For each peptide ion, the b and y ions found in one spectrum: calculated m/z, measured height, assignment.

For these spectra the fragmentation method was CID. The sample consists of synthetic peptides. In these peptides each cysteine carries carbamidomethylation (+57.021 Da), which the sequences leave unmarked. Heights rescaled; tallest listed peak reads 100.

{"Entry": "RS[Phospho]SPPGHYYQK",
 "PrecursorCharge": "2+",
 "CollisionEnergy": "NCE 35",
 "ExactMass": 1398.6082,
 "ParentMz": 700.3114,
 "m_z": [275.171,303.126,324.107,331.637,398.193,400.166,411.139,438.235,481.698,495.246,508.192,538.762,563.229,601.298,605.244,622.261,627.259,662.266,738.357,795.378,799.325,892.431,962.388,989.484,1076.516,1125.451,1243.514,1253.510],
 "relInt": [13,2,16,7,3,6,8,19,9,2,3,3,17,29,12,6,51,9,12,4,18,9,20,100,27,15,4,2],
 "annotation": ["y2","b5²⁺","b2","b6²⁺","y6²⁺","b7²⁺","b3","y3","b8²⁺","y8²⁺","b4","y9²⁺","b9²⁺","y4","b5","y10²⁺","b10²⁺","b6","y5","y6","b7","y7","b8","y8","y9","b9","y10","b10"]}

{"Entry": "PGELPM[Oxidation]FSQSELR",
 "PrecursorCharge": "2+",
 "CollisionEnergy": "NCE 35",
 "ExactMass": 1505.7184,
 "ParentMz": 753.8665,
 "m_z": [284.124,288.203,397.208,417.246,494.261,504.278,507.240,555.766,612.308,632.336,641.296,676.829,719.368,788.365,866.437,875.397,1003.455,1013.472,1090.487,1110.525,1219.530,1223.609,1332.614,1352.651,1409.673],
 "relInt": [21,8,36,3,3,6,1,21,8,11,3,2,16,3,9,3,3,5,2,100,6,6,2,2,1],
 "annotation": ["b3","y2","b4","y3","b5","y4","y8²⁺","y9²⁺","y10²⁺","y5","b6","y11²⁺","y6","b7","y7","b8","b9","y8","b10","y9","b11","y10","b12","y11","y12"]}

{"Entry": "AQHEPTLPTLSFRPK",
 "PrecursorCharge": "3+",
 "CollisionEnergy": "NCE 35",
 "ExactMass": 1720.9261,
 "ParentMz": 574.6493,
 "m_z": [200.103,244.166,317.687,337.162,374.229,389.198,400.267,424.753,437.725,466.204,473.279,488.248,529.821,544.790,547.335,563.257,588.306,628.872,634.367,661.841,664.305,693.393,739.891,747.451,761.922,777.389,788.418,848.499,945.552,975.489,1256.736],
 "relInt": [7,3,3,7,6,3,6,3,6,24,88,13,10,22,26,86,3,63,64,3,10,39,9,30,100,68,3,16,22,9,7],
 "annotation": ["b2","y2","y5²⁺","b3","y6²⁺","b7²⁺","y3","y7²⁺","b8²⁺","b4","y8²⁺","b9²⁺","y9²⁺","b10²⁺","y4","b5","b11²⁺","y11²⁺","y5","b12²⁺","b6","y12²⁺","b13²⁺","y6","y13²⁺","b7","b14²⁺","y7","y8","b9","y11"]}

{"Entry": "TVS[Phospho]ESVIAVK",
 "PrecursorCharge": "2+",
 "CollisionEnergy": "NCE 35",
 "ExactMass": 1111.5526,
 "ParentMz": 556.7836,
 "m_z": [201.123,246.181,308.705,317.218,368.122,373.226,430.302,456.726,497.164,506.260,529.371,584.196,616.403,683.265,745.445,796.349,867.386,912.444,966.454],
 "relInt": [28,9,5,27,20,6,20,11,8,12,71,4,15,1,9,7,4,100,10],
 "annotation": ["b2","y2","y6²⁺","y3","b3","y7²⁺","y4","y8²⁺","b4","y9²⁺","y5","b5","y6","b6","y7","b7","b8","y8","b9"]}

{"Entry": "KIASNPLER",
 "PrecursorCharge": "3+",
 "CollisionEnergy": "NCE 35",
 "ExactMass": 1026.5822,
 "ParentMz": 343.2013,
 "m_z": [157.115,175.119,200.631,242.186,257.653,304.162,306.179,313.223,314.674,358.190,362.721,393.709,400.255,417.246,427.243,450.251,514.298,611.351],
 "relInt": [2,11,2,2,100,64,39,8,5,1,45,2,7,32,5,3,71,4],
 "annotation": ["b3²⁺","y1","b4²⁺","b2","y4²⁺","y2","b6²⁺","b3","y5²⁺","y6²⁺","b7²⁺","y7²⁺","b4","y3","b8²⁺","y8²⁺","y4","b6"]}

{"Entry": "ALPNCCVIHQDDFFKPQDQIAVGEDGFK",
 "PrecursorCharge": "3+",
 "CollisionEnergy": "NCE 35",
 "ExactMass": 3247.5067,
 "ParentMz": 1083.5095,
 "m_z": [351.203,652.294,702.344,751.362,766.391,822.399,859.377,913.460,928.438,935.483,970.973,971.951,1028.487,1063.542,1065.497,1157.523,1161.045,1178.569,1217.587,1249.583,1299.117,1308.582,1347.137,1403.680,1423.609,1449.663,1532.700,1570.678,1717.746],
 "relInt": [17,25,33,8,25,33,17,67,8,17,33,17,17,58,50,17,42,8,17,17,25,17,8,100,25,33,50,8,17],
 "annotation": ["y3","y6","y13²⁺","y7","y14²⁺","y8","b14²⁺","y16²⁺","b8","y9","y17²⁺","b16²⁺","y18²⁺","y10","b9","b19²⁺","y20²⁺","y11","y21²⁺","b21²⁺","b22²⁺","b11","y23²⁺","y13","b12","b25²⁺","y26²⁺","b13","b14"]}

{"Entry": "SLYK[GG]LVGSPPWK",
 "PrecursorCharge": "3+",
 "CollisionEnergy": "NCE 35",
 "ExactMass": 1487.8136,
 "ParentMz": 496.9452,
 "m_z": [201.123,264.152,303.666,307.668,336.179,360.208,364.187,385.713,409.742,430.245,438.253,442.255,481.769,527.298,530.295,563.324,606.325,614.330,644.856,671.351,671.861,701.398,719.409,770.420,818.477,875.499],
 "relInt": [24,8,1,3,6,12,6,14,81,5,9,5,16,20,2,13,5,11,100,86,34,2,17,8,7,2],
 "annotation": ["b2","y4²⁺","b4²⁺","y5²⁺","y6²⁺","b5²⁺","b3","y7²⁺","b6²⁺","y3","b7²⁺","y8²⁺","b8²⁺","y4","b9²⁺","y9²⁺","b4","y5","y10²⁺","y6","b11²⁺","y11²⁺","b5","y7","b6","b7"]}

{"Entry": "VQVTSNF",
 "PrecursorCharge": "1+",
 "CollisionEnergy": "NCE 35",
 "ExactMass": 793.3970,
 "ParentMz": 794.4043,
 "m_z": [228.134,280.129,327.203,367.161,428.250,468.209,515.282,567.277,629.325,695.336],
 "relInt": [8,16,21,8,37,59,37,87,100,4],
 "annotation": ["b2","y2","b3","y3","b4","y4","b5","y5","b6","y6"]}

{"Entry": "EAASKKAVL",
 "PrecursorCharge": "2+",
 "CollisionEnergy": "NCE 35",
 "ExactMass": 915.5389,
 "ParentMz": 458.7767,
 "m_z": [132.102,201.087,231.170,244.129,272.124,302.207,308.177,323.218,343.695,359.156,393.229,394.255,430.302,487.251,558.397,615.346,645.429,686.383,716.466,785.452,787.504],
 "relInt": [4,57,31,21,65,4,2,14,9,100,67,94,31,6,33,34,94,41,36,27,8],
 "annotation": ["y1","b2","y2","b5²⁺","b3","y3","b6²⁺","y6²⁺","b7²⁺","b4","b8²⁺","y8²⁺","y4","b5","y5","b6","y6","b7","y7","b8","y8"]}

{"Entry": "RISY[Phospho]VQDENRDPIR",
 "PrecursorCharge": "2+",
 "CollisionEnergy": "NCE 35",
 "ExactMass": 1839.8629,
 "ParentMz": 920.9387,
 "m_z": [270.192,385.256,500.283,571.781,600.254,656.384,671.301,699.323,728.814,770.427,777.341,786.346,827.381,833.883,842.888,899.469,942.408,1014.496,1071.451,1185.494,1241.623,1341.595,1456.622,1553.674,1666.758],
 "relInt": [4,97,10,2,1,3,8,3,6,9,1,6,9,10,34,73,73,4,14,3,2,4,100,1,5],
 "annotation": ["b2","y3","y4","y9²⁺","b4","y5","b10²⁺","b5","b11²⁺","y6","b12²⁺","y12²⁺","b6","b13²⁺","y13²⁺","y7","b7","y8","b8","b9","y10","b10","b11","b12","b13"]}

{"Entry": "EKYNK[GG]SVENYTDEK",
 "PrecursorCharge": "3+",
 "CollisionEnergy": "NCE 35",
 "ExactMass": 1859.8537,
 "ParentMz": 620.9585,
 "m_z": [246.619,258.145,276.155,328.150,385.172,389.198,391.182,421.208,432.714,449.693,482.248,492.230,499.227,535.251,542.743,546.770,603.791,655.293,663.812,685.323,720.834,735.847,769.336,777.389,793.360,802.365,857.881,864.421,866.413,898.379,963.489,997.447,1084.479,1092.532],
 "relInt": [2,17,25,2,6,3,13,2,1,7,14,20,14,5,5,13,51,30,4,7,8,5,42,5,59,23,6,7,4,100,7,10,4,2],
 "annotation": ["y4²⁺","b2","y2","y5²⁺","y6²⁺","b5²⁺","y3","b3","b6²⁺","y7²⁺","b7²⁺","y4","y8²⁺","b4","y9²⁺","b8²⁺","b9²⁺","y5","y10²⁺","b10²⁺","y11²⁺","b11²⁺","y6","b5","b12²⁺","y12²⁺","b13²⁺","b6","y13²⁺","y7","b7","y8","y9","b8"]}